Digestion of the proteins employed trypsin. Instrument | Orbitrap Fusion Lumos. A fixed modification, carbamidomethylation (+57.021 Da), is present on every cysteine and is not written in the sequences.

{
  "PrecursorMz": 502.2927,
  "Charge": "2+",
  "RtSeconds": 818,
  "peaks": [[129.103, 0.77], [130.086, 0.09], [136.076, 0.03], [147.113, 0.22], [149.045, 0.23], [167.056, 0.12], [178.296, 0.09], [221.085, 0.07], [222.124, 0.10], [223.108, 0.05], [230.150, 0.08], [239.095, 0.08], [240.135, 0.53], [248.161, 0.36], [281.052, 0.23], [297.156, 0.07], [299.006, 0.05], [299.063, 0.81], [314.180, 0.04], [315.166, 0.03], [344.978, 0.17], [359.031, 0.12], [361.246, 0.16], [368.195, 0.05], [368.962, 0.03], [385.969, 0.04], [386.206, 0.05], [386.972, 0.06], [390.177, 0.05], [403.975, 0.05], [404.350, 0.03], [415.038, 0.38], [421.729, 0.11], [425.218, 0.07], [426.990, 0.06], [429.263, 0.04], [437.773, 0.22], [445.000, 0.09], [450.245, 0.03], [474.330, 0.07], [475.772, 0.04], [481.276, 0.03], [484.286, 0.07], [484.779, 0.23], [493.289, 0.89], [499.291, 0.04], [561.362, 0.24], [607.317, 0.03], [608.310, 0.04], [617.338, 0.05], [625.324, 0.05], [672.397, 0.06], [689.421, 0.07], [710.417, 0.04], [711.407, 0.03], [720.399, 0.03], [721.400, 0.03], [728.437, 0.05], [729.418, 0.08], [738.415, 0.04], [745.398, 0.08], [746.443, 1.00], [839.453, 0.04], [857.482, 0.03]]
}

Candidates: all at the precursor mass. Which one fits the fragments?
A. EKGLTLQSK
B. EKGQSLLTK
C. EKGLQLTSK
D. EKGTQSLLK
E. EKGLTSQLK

B: EKGQSLLTK. b and y ions matched in the spectrum: 6 for A, 10 for B, 6 for C, 6 for D and 6 for E.

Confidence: 0.99
Assignments: {"y(1)-18": 129.103, "y(1)-17": 130.086, "y(1)": 147.113, "a(2)": 230.150, "b(2)-18": 240.135, "y(2)": 248.161, "b(3)-18": 297.156, "b(3)": 315.166, "y(3)": 361.246, "int. GQSL": 386.206, "b(4)-18": 425.218, "y(8)-17(2+)": 429.263, "y(8)(2+)": 437.773, "y(4)": 474.330, "prec-18(2+)": 493.289, "y(5)": 561.362, "y(6)-17": 672.397, "y(6)": 689.421, "y(7)-18": 728.437, "y(7)-17": 729.418, "b(7)-18": 738.415, "y(7)": 746.443, "b(8)": 857.482}